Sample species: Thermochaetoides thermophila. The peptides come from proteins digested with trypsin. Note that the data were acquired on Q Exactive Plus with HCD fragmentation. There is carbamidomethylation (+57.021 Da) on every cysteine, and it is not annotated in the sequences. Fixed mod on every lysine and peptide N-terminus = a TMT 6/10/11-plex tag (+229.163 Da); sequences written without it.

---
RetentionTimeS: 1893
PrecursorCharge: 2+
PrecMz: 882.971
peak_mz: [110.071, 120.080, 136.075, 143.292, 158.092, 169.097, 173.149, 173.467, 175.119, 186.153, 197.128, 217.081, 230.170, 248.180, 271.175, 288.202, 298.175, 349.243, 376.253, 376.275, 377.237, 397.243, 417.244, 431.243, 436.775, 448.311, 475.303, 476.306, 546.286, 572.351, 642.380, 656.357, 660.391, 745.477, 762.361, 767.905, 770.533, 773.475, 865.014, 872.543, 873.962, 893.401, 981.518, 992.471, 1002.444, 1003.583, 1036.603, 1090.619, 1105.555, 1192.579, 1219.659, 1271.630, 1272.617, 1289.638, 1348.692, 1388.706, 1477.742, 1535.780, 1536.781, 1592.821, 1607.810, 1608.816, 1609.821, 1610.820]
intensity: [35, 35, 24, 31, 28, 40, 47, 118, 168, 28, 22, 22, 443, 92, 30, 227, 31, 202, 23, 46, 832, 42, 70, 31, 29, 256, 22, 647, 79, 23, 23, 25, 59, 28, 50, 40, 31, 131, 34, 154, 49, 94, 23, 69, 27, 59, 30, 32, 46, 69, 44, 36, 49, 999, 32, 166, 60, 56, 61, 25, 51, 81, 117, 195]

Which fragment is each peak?
120.080 is imm F; 158.092 is y1-NH3; 175.119 is y1; 197.128 is internal-VP; 217.081 is internal-SE; 230.170 is tag ion; 271.175 is y2-NH3; 288.202 is y2; 298.175 is internal-PSL; 349.243 is a1; 377.237 is b1; 397.243 is internal-VPSL; 417.244 is y3; 448.311 is a2; 476.306 is b2; 546.286 is y4; 642.380 is b4-H2O; 660.391 is b4; 745.477 is a5; 762.361 is y6; 773.475 is b5; 872.543 is b6; 873.962 is parent-H2O++; 893.401 is y7; 992.471 is y8; 1003.583 is b7; 1090.619 is b8; 1105.555 is y9; 1192.579 is y10; 1219.659 is b9; 1271.630 is y11-H2O; 1272.617 is y11-NH3; 1289.638 is y11; 1348.692 is b10; 1388.706 is y12; 1477.742 is b11

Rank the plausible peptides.
FVPSLVMSEEEIR (prob. 0.99)

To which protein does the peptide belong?
acetylornithine transaminase (CTHT_0015760, G0S227, Chaetomium thermophilum), residues 426 to 438.

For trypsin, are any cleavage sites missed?
No missed sites.

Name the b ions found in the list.
b1, b2, b4, b5, b6, b7, b8, b9, b10 and b11.

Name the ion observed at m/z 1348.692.
At m/z 1348.692 the ion is b10, which denotes the first 10 residues (FVPSLVMSEE), charge 1+.